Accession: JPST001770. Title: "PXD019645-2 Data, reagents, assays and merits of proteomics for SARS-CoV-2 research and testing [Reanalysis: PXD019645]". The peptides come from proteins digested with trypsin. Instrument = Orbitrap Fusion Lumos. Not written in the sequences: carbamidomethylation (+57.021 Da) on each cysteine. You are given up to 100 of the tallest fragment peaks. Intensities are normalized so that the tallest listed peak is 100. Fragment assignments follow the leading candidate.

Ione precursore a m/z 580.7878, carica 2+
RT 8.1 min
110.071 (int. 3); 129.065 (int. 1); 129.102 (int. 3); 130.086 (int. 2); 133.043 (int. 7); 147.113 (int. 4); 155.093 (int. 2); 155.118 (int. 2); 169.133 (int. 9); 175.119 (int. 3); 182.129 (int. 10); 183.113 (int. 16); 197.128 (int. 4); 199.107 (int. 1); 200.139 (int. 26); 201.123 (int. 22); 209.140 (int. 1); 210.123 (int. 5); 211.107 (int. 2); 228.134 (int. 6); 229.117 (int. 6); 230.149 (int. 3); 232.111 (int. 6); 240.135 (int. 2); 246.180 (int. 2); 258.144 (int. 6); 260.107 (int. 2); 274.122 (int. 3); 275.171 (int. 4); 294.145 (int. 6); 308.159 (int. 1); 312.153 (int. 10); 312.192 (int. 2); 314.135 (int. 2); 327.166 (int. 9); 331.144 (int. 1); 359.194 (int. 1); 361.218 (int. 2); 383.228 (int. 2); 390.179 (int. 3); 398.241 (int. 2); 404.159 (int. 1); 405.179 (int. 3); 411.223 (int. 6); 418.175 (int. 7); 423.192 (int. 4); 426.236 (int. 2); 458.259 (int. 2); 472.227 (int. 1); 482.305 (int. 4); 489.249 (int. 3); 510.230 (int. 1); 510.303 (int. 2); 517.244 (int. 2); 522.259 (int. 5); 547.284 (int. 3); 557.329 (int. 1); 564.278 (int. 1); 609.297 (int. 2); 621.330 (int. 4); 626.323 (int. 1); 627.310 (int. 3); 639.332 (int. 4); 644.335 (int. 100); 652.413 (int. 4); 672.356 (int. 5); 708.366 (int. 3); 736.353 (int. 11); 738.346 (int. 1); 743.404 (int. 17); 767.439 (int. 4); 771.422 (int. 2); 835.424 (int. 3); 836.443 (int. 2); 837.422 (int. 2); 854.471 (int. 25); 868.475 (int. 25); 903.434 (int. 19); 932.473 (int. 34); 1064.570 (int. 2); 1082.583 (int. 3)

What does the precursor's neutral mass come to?
Take the m/z, subtract 1.00728, multiply what remains by 2, and you get 1159.561 Da.

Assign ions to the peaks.
175.119: y1 +R
361.218: y3 +SV
547.284: y5 +GE
644.335: y6 +P
743.404: y7 +V
903.434: y8 +C
258.144: b3 +SGL
418.175: b4 +C
517.244: b5 +V
626.323: y6-H2O
627.310: y6-NH3
240.135: b3-H2O
230.149: a3
390.179: a4
489.249: a5
331.144: internal GLC
133.043: imm. C(cam)

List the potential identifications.
SGLCVPGESVR
Assignment confidence: confident, 99%

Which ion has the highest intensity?
Ion: y6. m/z: 644.335. Corresponds to the last 6 residues (PGESVR), charge 1+.

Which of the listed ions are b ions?
b3, b4 and b5.